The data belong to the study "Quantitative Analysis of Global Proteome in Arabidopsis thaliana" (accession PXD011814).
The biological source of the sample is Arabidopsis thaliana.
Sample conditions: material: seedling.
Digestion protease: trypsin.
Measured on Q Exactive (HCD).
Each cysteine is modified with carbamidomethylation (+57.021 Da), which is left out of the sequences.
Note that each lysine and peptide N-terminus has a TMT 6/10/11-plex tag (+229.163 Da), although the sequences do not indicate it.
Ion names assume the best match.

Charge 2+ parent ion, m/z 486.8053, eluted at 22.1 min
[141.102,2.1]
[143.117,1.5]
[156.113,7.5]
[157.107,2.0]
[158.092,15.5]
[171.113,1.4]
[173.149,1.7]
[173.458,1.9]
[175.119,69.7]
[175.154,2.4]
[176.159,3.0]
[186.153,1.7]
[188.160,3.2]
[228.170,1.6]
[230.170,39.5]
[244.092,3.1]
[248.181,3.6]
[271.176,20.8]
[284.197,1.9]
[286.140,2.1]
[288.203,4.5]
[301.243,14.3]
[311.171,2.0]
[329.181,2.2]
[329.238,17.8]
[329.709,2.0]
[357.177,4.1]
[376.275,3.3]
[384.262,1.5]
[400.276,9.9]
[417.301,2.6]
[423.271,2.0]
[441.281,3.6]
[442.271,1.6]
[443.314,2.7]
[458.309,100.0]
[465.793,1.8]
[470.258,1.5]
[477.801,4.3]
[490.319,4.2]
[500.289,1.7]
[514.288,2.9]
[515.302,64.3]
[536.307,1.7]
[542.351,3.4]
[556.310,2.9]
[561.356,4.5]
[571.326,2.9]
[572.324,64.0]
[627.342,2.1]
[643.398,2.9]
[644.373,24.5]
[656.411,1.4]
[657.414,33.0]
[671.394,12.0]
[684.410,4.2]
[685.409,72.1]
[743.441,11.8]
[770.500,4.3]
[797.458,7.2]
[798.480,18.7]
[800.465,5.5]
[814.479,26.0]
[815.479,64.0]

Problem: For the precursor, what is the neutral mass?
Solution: In daltons, 971.596, from (m/z − 1.00728) × 2.

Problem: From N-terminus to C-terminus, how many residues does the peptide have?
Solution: It contains 7 residues.

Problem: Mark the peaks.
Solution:
175.119: y1
288.203: y2
458.309: y4
644.373: y6
329.238: b1
400.276: b2
515.302: b3
572.324: b4
685.409: b5
157.107: y1-H2O
158.092: y1-NH3
271.176: y2-NH3
384.262: y3-NH3
441.281: y4-NH3
556.310: y5-NH3
627.342: y6-NH3
301.243: a1
657.414: a5
477.801: p-H2O^2
143.117: internal-GL-CO
171.113: internal-GL
244.092: internal-ADG
284.197: internal-GLL
286.140: internal-DGL
357.177: internal-ADGL
230.170: cleaved tag

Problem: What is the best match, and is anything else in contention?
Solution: VADGLLR
Match confidence: 98%
Other possibilities: nothing close

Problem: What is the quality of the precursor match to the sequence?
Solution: Theoretical m/z = 486.8056, thus error = -0.6 ppm.

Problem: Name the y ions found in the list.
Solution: y1, y2, y4 and y6.